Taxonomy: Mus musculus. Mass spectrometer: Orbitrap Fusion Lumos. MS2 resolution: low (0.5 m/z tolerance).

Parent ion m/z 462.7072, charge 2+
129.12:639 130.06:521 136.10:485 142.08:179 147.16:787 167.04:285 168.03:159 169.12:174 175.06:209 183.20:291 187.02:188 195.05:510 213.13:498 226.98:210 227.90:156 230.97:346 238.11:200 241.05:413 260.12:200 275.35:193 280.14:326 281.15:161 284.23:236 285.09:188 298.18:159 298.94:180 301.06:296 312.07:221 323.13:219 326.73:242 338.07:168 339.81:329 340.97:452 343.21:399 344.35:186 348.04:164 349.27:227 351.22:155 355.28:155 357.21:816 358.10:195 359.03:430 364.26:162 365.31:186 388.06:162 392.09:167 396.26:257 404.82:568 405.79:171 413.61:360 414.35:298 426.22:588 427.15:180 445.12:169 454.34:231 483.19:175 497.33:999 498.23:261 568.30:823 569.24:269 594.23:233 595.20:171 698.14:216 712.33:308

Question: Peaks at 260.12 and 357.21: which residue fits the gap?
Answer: That is a gap of 97.09, so it matches proline (P) (residue mass 97.05).

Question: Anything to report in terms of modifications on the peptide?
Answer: Reportable modification: yes; phosphorylation on S5.

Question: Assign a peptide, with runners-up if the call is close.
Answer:
1) EEAAS[+79.9663]PLK (confidence 99%)

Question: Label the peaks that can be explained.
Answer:
y5-H3PO4	497.33
b5 or y6-H3PO4	568.30
y3	357.21
y1	147.16
y1-H2O	129.12
y4-H3PO4	426.22
b2-H2O	241.05
p-H3PO4(2+)	413.61
a2	230.97
y5-H3PO4 iso1	498.23
b3-H2O	312.07
y2	260.12
y3 iso1	358.10
y4-H3PO4 iso1	427.15

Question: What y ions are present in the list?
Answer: y1, y2 and y3.

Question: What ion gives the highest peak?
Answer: At m/z 497.33 the ion is y5-H3PO4, which denotes the last 5 residues (ASPLK), charge 1+ after loss of phosphoric acid.